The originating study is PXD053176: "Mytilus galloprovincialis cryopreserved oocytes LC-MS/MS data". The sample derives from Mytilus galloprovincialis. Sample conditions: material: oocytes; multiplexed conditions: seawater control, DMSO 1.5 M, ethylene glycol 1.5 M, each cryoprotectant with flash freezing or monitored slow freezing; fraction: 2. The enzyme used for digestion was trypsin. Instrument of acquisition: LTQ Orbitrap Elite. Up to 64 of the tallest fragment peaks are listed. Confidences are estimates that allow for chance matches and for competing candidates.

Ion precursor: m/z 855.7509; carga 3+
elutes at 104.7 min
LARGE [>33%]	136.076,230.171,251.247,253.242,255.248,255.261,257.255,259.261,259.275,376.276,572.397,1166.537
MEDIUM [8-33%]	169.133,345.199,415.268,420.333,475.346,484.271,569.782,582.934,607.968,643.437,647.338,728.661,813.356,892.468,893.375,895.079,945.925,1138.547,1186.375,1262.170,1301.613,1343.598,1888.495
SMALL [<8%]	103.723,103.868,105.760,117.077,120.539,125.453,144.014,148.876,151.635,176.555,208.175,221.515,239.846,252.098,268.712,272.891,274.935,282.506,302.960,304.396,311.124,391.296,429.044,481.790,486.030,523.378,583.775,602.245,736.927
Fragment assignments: 136.076 [imm(Y)] | 376.276 [y1] | 572.397 [y3] | 1166.537 [b7] | 230.171 [whole tag] | 643.437 [y4] | 892.468 [b5] | 475.346 [y2] | 1138.547 [a7] | 647.338 [b3-NH3] | 484.271 [b2-NH3] | 345.199 [b1] | 583.775 [b7²⁺]
Matches:
1) (tmt)-DRYIDC(cam)NYYEGEDAPVK(tmt) [0.90]
Chemical formula: C107[13C]8H171N25[15N]2O37S; Precursor mass error: +1.9 ppm; Cleavages seen: 7 of 16; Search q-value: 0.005; From protein: NADH dehydrogenase [ubiquinone] 1 beta subcomplex subunit 10 (MGAL_10B075031, A0A8B6D4L4); Species: Mytilus galloprovincialis; Stretches of unproven order: R2-D5, C6-N7, Y8-D13